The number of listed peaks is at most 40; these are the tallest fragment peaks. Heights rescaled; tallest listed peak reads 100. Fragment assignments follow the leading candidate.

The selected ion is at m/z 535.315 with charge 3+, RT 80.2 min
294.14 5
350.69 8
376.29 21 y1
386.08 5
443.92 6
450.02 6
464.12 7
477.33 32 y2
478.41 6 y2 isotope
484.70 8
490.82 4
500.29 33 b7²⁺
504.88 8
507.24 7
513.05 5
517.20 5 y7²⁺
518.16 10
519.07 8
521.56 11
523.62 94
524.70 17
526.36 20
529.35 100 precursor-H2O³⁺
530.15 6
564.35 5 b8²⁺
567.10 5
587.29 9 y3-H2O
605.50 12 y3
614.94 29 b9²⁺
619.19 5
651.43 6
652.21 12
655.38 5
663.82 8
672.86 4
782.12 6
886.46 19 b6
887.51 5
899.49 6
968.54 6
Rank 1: [+229.1629]-VELEADLQTK[+229.1629]
Probability correct: 0.99
Alternative assignments: none in contention
PTMs: a TMT 6/10/11-plex tag on the N-terminus and a TMT 6/10/11-plex tag on K10 | Monoisotopic mass: 1602.9234 Da | Share of listed intensity explained: 47% | Cleavages seen: 5 of 9 | Taxon: Homo sapiens | Precursor neutral mass: 1602.923 Da

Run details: Source species: Homo sapiens. Conditions of this sample: fraction: 18. The proteins had been digested by trypsin. The measurements used Orbitrap Fusion Lumos as the mass spectrometer and CID for fragmentation. Expect fragment mass errors of up to 0.5 m/z.